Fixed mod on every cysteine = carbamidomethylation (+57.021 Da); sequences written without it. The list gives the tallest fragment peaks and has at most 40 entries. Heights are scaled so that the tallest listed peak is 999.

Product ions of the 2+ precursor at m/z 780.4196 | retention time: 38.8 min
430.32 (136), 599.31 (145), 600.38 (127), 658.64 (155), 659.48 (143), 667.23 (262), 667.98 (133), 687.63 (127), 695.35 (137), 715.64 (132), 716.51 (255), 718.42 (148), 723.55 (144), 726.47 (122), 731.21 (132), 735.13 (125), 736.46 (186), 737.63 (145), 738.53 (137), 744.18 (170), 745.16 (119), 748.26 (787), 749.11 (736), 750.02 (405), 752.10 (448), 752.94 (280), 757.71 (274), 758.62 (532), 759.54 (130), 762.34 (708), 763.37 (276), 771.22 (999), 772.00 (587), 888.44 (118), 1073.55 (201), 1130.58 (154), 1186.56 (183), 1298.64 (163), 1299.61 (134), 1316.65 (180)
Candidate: LLM(+15.99)ICQNAGISVPK (very strong)
PTMs: oxidation on M3 | Elemental formula: C67H118N18O20S2 | Error: +2.3 ppm | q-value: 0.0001 | Precursor neutral mass: 1558.825 Da
Peak labels:
ion	m/z
y4	430.32
y10	1073.55
y11	1186.56
y12++	667.23
b10	1130.58
b12	1316.65
b12-H2O	1298.64
parent-H2O++	771.22

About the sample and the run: Recorded for this sample: run type: standard; material: synthetic tryptic peptide pool. Fragmentation: CID; instrument: Orbitrap Fusion ETD. Fragment m/z values are accurate only to about 0.5. The sample consists of synthetic peptides.